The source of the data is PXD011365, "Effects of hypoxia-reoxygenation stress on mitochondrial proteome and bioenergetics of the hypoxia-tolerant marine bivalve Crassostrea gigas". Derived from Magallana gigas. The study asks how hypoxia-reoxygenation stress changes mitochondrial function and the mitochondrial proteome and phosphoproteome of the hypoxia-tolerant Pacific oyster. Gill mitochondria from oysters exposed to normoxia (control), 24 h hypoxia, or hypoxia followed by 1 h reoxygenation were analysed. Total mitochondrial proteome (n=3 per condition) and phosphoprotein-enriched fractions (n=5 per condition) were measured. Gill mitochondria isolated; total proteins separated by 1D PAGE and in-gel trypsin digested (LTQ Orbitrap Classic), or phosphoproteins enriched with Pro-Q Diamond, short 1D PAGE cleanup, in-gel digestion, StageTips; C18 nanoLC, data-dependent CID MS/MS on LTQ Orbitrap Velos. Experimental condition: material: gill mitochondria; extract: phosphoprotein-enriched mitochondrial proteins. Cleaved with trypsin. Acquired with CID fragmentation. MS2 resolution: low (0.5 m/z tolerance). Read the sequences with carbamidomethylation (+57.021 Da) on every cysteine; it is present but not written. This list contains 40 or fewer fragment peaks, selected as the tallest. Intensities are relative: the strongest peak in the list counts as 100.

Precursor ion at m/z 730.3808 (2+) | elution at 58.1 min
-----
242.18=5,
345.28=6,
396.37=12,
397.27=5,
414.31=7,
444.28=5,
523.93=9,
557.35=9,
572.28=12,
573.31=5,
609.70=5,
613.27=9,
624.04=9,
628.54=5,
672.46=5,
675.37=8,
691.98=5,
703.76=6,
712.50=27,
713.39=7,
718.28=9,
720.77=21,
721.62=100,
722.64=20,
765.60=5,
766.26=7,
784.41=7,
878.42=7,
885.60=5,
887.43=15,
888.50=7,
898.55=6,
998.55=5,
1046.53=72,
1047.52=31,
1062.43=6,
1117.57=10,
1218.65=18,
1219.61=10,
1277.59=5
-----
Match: FGKNDGVEPLEVR (highly likely, 90%)
Mods: none | Formula: C64H102N18O21 | Precursor mass error: +0.2 ppm | Share of listed intensity explained: 25% | Bond coverage: 4 of 12
Fragment annotation: 721.62 precursor-H2O(2+), 718.28 b7, 613.27 y5, 898.55 y8, 628.54 y11(2+)